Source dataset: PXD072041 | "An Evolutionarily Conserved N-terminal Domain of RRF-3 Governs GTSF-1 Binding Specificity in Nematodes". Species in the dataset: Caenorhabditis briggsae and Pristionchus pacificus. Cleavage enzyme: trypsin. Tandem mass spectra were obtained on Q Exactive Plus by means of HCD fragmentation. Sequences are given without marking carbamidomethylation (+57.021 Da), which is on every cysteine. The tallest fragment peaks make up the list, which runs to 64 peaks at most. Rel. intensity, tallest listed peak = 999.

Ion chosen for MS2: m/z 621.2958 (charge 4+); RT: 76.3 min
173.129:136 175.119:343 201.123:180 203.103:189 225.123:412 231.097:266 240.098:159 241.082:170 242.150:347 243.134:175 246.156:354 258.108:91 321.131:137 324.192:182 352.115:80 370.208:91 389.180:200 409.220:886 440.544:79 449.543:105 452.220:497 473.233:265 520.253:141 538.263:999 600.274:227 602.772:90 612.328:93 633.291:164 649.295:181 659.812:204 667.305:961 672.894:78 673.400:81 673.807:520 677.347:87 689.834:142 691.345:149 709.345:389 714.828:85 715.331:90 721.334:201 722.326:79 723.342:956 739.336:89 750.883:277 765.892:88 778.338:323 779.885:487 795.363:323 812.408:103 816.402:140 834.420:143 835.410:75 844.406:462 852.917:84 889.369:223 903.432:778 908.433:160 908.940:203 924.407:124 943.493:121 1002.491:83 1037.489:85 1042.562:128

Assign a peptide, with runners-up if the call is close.
LQQFFNHHM(ox)FVLEQEEYAR (firm)

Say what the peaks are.
- 175.119: y1
- 225.123: b2-NH3
- 240.098: internal EQ-H2O
- 242.150: b2
- 243.134: internal LE
- 246.156: y2
- 258.108: internal EQ
- 370.208: b3
- 389.180: y6-H2O++
- 409.220: y3
- 449.543: b10+++
- 520.253: y4-H2O
- 538.263: y4
- 600.274: b9++
- 649.295: y5-H2O
- 667.305: y5
- 673.807: b10++
- 714.828: b11-NH3++
- 715.331: b11-NH3++ iso1
- 723.342: b11++
- 778.338: y6-NH3
- 779.885: b12++
- 795.363: y6
- 844.406: b13++
- 908.433: b14++
- 908.940: b14++ iso1
- 924.407: y7
- 1037.489: y8